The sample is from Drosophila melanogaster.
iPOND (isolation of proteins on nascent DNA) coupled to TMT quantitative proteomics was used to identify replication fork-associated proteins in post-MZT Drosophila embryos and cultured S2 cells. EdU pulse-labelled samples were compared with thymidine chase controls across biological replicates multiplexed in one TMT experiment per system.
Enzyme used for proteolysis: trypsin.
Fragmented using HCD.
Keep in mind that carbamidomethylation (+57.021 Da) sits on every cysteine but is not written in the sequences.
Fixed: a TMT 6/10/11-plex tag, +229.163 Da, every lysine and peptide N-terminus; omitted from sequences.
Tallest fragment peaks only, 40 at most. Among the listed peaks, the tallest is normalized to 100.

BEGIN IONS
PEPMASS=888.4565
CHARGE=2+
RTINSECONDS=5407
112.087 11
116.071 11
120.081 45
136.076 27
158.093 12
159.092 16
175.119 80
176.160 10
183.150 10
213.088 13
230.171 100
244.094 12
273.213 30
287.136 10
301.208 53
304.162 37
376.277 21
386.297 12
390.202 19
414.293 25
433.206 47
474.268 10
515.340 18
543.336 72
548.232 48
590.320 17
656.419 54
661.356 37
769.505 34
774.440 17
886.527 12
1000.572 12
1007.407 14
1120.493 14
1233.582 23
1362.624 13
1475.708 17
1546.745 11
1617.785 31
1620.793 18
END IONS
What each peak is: immonium R-17 = 112.087, immonium Y = 136.076, y1-17 = 158.093, y1 = 175.119, cleaved tag = 230.171, y2-17 = 287.136, y2 = 304.162, y3 = 433.206, a3 = 515.340, b3 = 543.336, b4 = 656.419, y8 = 1120.493, y9 = 1233.582
Best match: ELALCAHRYEER - medium
Precursor neutral mass: 1774.898 Da